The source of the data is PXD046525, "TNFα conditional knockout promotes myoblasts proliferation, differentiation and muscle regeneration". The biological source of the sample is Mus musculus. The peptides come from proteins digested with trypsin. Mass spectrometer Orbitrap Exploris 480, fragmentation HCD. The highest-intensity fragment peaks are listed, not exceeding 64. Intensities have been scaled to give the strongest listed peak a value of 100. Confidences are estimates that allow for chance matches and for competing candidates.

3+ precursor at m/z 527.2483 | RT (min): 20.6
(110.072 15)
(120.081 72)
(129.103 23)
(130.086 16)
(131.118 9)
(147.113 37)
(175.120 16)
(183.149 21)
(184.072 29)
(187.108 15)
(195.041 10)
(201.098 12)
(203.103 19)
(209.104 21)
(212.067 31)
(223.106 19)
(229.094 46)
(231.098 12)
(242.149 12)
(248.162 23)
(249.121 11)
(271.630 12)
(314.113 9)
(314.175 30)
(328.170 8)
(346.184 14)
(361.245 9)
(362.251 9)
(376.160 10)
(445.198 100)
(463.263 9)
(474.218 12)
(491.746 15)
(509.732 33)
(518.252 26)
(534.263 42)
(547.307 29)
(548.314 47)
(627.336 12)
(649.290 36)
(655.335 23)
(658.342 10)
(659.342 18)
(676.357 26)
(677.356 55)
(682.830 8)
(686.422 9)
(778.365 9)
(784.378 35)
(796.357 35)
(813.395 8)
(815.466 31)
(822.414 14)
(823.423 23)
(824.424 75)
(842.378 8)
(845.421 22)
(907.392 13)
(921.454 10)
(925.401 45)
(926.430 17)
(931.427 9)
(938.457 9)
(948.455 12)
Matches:
1. RC(+57.02)QPIEFDSTGNR | 0.99
Modifications: carbamidomethylation on C2; Theoretical neutral mass: 1578.7209 Da; Precursor mass error: +1.4 ppm; Intensity explained: 33%; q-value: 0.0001; Source protein: Integrin alpha-V (Itgav, P43406); Protein positions: 96-108; Species: Mus musculus; Observed mass: 1578.723 Da
Annotation:
(110.072 15) ?
(120.081 72) immonium F
(129.103 23) ?
(130.086 16) ?
(131.118 9) ?
(147.113 37) ?
(175.120 16) y1+
(183.149 21) ?
(184.072 29) ?
(187.108 15) ?
(195.041 10) ?
(201.098 12) ?
(203.103 19) ?
(209.104 21) ?
(212.067 31) ?
(223.106 19) b3++
(229.094 46) ?
(231.098 12) ?
(242.149 12) ?
(248.162 23) ?
(249.121 11) ?
(271.630 12) b4++
(314.113 9) ?
(314.175 30) ?
(328.170 8) b5++
(346.184 14) y3+
(361.245 9) ?
(362.251 9) ?
(376.160 10) ?
(445.198 100) b3+
(463.263 9) ?
(474.218 12) ?
(491.746 15) ?
(509.732 33) ?
(518.252 26) ?
(534.263 42) y5+
(547.307 29) ?
(548.314 47) ?
(627.336 12) a5+
(649.290 36) y6+
(655.335 23) b5+
(658.342 10) ?
(659.342 18) ?
(676.357 26) ?
(677.356 55) ?
(682.830 8) ?
(686.422 9) ?
(778.365 9) ?
(784.378 35) b6+
(796.357 35) y7+
(813.395 8) ?
(815.466 31) ?
(822.414 14) ?
(823.423 23) ?
(824.424 75) ?
(842.378 8) ?
(845.421 22) ?
(907.392 13) y8-H2O+
(921.454 10) ?
(925.401 45) y8+
(926.430 17) ?
(931.427 9) ?
(938.457 9) ?
(948.455 12) ?
Apparently also in the isolation window: NNFEGEITK/2 at m/z 526.26, with 147.113 [y1+], 229.094 [b2+], 248.162 [y2+], 361.245 [y3+], 376.160 [b3+], 547.307 [y5+], 676.357 [y6+], 823.423 [y7+]